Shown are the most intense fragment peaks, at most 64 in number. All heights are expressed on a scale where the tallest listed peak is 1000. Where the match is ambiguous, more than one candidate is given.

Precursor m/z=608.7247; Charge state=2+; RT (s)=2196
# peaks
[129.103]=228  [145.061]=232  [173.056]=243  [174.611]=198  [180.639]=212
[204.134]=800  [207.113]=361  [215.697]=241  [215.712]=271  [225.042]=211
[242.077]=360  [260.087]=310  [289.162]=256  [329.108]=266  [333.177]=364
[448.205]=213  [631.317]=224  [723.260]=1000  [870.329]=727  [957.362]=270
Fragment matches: 204.13 [y_2], 333.18 [y_3], 448.21 [y_4], 723.26 [y_6], 870.33 [y_7], 957.36 [y_8], 173.06 [b_2], 260.09 [b_3], 129.10 [y_1-H2O], 242.08 [b_3-H2O], 329.11 [b_4-H2O], 145.06 [a_2]
Sequences that fit: {"DGSSFDC(cam)DEGK": 0.99}
Molecular formula: C47H69N13O23S | Error: -0.1 ppm | Explained intensity: 72% | Cleavages seen: 7 of 10 | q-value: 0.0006 | Protein: Uncharacterized protein (AWC38_SpisGene4534, A0A2B4SQ90) | Protein's organism: Stylophora pistillata | Precursor neutral mass: 1215.435 Da | Order not shown by the fragments: D1-G2, D6-C7, G10-K11

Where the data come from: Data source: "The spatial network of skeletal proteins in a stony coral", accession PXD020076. Origin (species): Stylophora pistillata. Recorded for this sample: material: skeleton (cleaned skeletal powder); treatment: BS3 cross-linking; extract: EDTA-soluble skeletal organic matrix. Digest: trypsin. Acquisition was done on Q Exactive HF.